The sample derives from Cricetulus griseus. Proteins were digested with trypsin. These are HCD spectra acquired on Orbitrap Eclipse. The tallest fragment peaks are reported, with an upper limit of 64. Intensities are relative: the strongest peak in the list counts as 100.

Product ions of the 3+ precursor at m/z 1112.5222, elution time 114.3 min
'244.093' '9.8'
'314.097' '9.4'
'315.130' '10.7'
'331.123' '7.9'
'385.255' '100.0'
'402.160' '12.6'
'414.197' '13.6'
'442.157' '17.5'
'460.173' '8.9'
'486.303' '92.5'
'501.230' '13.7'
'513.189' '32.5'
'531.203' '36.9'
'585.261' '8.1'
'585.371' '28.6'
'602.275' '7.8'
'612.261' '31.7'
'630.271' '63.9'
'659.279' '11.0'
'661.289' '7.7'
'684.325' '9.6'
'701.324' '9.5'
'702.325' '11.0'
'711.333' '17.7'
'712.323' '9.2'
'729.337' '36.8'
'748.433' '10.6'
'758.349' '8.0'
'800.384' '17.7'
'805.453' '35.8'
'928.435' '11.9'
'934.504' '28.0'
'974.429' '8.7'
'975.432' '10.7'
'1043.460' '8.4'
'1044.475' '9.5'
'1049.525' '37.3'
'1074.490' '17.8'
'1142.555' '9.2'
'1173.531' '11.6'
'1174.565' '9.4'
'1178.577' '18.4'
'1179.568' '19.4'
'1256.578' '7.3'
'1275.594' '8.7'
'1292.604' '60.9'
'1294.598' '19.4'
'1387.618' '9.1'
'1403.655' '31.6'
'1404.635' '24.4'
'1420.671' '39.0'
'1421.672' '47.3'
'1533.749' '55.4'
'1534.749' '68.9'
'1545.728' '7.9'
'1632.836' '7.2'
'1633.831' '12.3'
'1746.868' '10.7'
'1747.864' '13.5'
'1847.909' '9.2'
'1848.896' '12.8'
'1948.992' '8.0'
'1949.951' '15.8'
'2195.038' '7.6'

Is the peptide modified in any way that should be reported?
No.

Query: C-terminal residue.
Arginine (R).

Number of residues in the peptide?
30 residues long.

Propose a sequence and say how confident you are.
ESDQAVVAQDVNMTTNVLQNEDEGYVTPLR
Reliability: confident

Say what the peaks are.
244.093 internal-DQ
314.097 b3-H2O+
315.130 internal-DQA
331.123 internal-SDQ
385.255 y3+
402.160 internal-SDQA
414.197 internal-DQAV
442.157 b4-H2O+
460.173 b4+
486.303 y4+
513.189 b5-H2O+
531.203 b5+
585.371 y5+
602.275 a6+
612.261 b6-H2O+
630.271 b6+
702.325 y12-NH3++
711.333 b7-H2O+
712.323 b7-NH3+
729.337 b7+
748.433 y6+
800.384 b8+
805.453 y7+
928.435 b9+
934.504 y8+
1043.460 b10+
1049.525 y9+
1178.577 y10+
1256.578 b12+
1275.594 y11-NH3+
1292.604 y11+
1387.618 b13+
1403.655 y12-NH3+
1420.671 y12+
1421.672 y12+ isotope
1533.749 y13+
1534.749 y13+ isotope
1632.836 y14+
1633.831 y14+ isotope
1746.868 y15+
1747.864 y15+ isotope
1847.909 y16+
1948.992 y17+

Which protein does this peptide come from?
Condensin complex subunit 3 isoform X1 (Ncapg, A0A9J7EZH4), residues 897 to 926; number of other genes with the same peptide: 2.

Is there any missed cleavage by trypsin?
None present.